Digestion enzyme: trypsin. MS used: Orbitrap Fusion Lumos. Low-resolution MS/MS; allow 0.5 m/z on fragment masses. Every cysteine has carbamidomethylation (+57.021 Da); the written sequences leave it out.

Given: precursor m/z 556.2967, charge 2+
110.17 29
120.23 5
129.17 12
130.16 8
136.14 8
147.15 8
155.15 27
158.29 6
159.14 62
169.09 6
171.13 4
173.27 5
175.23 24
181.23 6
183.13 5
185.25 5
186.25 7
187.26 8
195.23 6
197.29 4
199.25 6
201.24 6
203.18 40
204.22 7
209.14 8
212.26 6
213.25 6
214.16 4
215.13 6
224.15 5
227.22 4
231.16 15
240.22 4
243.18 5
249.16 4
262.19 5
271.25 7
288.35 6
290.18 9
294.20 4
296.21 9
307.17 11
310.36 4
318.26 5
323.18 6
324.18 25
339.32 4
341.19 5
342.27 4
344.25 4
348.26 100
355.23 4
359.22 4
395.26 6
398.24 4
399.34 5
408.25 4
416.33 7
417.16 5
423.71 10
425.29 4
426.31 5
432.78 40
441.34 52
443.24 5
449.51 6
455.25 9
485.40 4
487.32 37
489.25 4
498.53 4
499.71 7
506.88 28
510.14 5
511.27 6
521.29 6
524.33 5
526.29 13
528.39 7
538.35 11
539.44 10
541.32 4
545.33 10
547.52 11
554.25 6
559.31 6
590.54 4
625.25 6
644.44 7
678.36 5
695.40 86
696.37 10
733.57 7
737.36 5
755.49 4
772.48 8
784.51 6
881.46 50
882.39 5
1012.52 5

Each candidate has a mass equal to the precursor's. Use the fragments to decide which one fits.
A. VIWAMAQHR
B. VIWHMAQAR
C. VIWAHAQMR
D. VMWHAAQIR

D - VMWHAAQIR. The number of matched b and y ions is 6 for A, 6 for B, 7 for C and 14 for D.

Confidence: high, 99%
Annotated peaks:
| m/z | ion |
|---|---|
| 348.26 | y(6)++ |
| 695.40 | y(6) |
| 159.14 | immonium W |
| 441.34 | y(7)++ |
| 881.46 | y(7) |
| 203.18 | a(2) |
| 487.32 | y(4) |
| 110.17 | immonium H |
| 506.88 | y(8)++ |
| 175.23 | y(1) |
| 231.16 | b(2) |
| 526.29 | a(4) |
| 547.52 | precursor-H2O++ |
| 696.37 | b(6) |
| 271.25 | y(2)-NH3 |
| 416.33 | y(3) |
| 625.25 | b(5) |
| 288.35 | y(2) |
| 554.25 | b(4) |
| 882.39 | y(7) isotope |
| 1012.52 | y(8) |
| 541.32 | y(5)-NH3 |
| 398.24 | y(3)-H2O |